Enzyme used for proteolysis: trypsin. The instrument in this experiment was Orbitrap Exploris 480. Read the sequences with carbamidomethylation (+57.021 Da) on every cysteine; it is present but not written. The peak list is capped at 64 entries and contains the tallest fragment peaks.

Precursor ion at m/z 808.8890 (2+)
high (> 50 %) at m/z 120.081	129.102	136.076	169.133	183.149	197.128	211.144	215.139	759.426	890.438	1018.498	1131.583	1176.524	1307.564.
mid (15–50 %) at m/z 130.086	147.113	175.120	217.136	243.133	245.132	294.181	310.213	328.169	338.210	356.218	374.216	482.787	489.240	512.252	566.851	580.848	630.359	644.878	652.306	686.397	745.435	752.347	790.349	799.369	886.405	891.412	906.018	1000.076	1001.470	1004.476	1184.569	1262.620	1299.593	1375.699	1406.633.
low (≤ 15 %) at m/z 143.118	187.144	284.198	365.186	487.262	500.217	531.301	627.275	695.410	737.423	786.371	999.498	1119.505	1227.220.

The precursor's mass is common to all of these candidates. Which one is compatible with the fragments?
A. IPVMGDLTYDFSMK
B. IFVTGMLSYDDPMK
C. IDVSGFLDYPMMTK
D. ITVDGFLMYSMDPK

A

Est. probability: 99%
Fragment assignments: 147.113: y1 +K | 365.186: y3 +SM | 512.252: y4 +F | 627.275: y5 +D | 790.349: y6 +Y | 1004.476: y8 +LT | 1119.505: y9 +D | 1176.524: y10 +G | 1307.564: y11 +M | 1406.633: y12 +V | 752.347: y13++ +P | 211.144: b2 +IP | 310.213: b3 +V | 129.102: y1-H2O | 130.086: y1-NH3 | 183.149: a2 | 328.169: internal PVM | 500.217: internal PVMGD | 120.081: imm(F) | 136.076: imm(Y)
Probable second peptide in the scan: EILMLQMEVENLR (2+, m/z 809.42): 175.120: y1 | 243.133: b2 | 356.218: b3 | 487.262: b4 | 630.359: y5 | 890.438: y7 | 1018.498: y8 | 1131.583: y9 | 1262.620: y10 | 1375.699: y11